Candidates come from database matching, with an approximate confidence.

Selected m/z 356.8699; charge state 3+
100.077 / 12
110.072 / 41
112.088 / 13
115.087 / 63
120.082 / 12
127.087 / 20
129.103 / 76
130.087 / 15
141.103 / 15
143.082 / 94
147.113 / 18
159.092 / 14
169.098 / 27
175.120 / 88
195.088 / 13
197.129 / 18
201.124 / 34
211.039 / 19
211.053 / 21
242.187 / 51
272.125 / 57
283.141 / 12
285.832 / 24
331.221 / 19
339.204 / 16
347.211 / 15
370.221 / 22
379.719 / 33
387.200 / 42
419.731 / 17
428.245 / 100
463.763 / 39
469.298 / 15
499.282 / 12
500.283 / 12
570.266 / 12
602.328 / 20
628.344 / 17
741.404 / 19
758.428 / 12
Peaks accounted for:
* 175.120 = y1 +R
* 331.221 = y2 +R
* 758.428 = y7
* 379.719 = y7²⁺
* 428.245 = y8²⁺ +P
* 285.832 = y8³⁺
* 463.763 = y9²⁺ +A
* 499.282 = y10²⁺ +A
* 143.082 = b2 +AA
* 741.404 = y7-NH3
* 419.731 = y8-NH3²⁺
* 115.087 = a2
* 141.103 = int(AP-CO)
* 169.098 = int(AP)
* 283.141 = int(APGG)
* 112.088 = imm. R-NH3
Rank 1: AAAPGGAIERR
Probability: 99%
PTMs: none; Molecular formula: C44H77N17O14; Calculated mass: 1067.5836 Da; Precursor mass error: +4.0 ppm; Explained intensity: 50%; Bonds covered: 6 of 10; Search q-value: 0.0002; Observed mass: 1067.588 Da

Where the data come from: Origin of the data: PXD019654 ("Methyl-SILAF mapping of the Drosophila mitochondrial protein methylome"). Material from Drosophila melanogaster was analysed. Peptides were produced with trypsin as the protease. For these spectra the fragmentation method was HCD.